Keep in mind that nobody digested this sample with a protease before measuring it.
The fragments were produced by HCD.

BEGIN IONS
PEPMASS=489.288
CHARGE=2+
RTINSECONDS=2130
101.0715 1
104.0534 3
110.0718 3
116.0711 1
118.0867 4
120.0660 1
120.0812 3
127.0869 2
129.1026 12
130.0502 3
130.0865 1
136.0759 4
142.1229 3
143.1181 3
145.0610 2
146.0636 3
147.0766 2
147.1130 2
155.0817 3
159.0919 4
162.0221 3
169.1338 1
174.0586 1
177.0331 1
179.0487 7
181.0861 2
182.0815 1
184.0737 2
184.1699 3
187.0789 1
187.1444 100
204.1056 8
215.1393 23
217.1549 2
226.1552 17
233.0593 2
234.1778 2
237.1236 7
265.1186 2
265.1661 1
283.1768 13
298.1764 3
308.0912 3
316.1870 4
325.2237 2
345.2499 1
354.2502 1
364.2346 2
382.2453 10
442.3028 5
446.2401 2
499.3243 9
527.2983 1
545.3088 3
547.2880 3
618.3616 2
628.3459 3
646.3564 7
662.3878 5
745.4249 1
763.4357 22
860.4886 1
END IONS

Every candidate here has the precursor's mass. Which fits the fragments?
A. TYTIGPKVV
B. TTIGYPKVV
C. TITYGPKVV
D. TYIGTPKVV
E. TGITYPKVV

The answer is TITYGPKVV, option C. For the b and y ions, the match counts are 7 for A, 7 for B, 10 for C, 6 for D and 5 for E.

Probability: 99%
What each peak is: 118.09 = y1, 217.15 = y2, 345.25 = y3, 442.30 = y4, 499.32 = y5, 662.39 = y6, 763.44 = y7, 215.14 = b2, 316.19 = b3, 860.49 = b8, 745.42 = y7-H2O, 298.18 = b3-H2O, 187.14 = a2, 127.09 = GP-CO internal, 155.08 = GP internal, 226.16 = PK internal, 237.12 = TY-CO internal, 265.12 = TY internal, 283.18 = GPK internal, 325.22 = PKV internal, 382.25 = GPKV internal, 446.24 = YGPK internal, 136.08 = immonium Y